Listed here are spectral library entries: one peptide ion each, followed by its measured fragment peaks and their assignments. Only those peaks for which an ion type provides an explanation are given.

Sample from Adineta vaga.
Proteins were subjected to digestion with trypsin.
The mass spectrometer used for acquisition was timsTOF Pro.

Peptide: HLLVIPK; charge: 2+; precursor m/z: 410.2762
223.16 250 [a2]
226.16 167 [y2-H2O]
244.17 411 [y2]
251.15 428 [b2]
346.23 521 [b3-H2O]
364.24 999 [b3]
435.30 40 [a4]
463.30 265 [b4]
548.39 256 [a5]
569.40 68 [y5]
576.39 216 [b5]
682.48 52 [y6]
Assignment confidence: secure

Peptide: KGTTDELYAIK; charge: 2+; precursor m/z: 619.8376
277.15 233 [internal LY]
494.29 144 [y4]
611.32 142 [p-NH3++]
614.27 159 [b6-H2O]
632.29 228 [b6]
736.43 149 [y6]
745.37 592 [b7]
851.45 323 [y7]
908.44 679 [b8]
979.47 999 [b9]
1053.55 206 [y9]
1054.56 210 [y9 isotope]
1092.57 234 [b10]
1110.57 455 [y10]
Assignment confidence: secure

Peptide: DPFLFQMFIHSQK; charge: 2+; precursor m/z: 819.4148
213.09 76 [b2]
342.15 80 [b3-H2O]
358.21 105 [internal PFL]
360.16 999 [b3]
362.20 244 [y3]
445.24 203 [a4]
455.23 70 [b4-H2O]
473.24 598 [b4]
481.25 74 [y4-H2O]
499.26 603 [y4]
583.30 79 [y9++]
592.31 89 [a5]
612.35 302 [y5]
620.31 363 [b5]
639.84 145 [y10++]
713.38 119 [y11++]
713.87 161 [y11++ isotope]
748.37 231 [b6]
759.42 445 [y6]
761.90 351 [y12++]
762.40 406 [y12++ isotope]
810.41 125 [p-H2O++]
810.91 172 [p-NH3++]
879.41 182 [b7]
890.45 521 [y7]
1000.50 74 [y8-H2O]
1001.49 200 [y8-NH3]
1018.51 496 [y8]
1026.48 92 [b8]
1027.48 106 [b8 isotope]
1148.56 86 [y9-NH3]
1165.58 751 [y9]
1278.66 227 [y10]
Assignment confidence: secure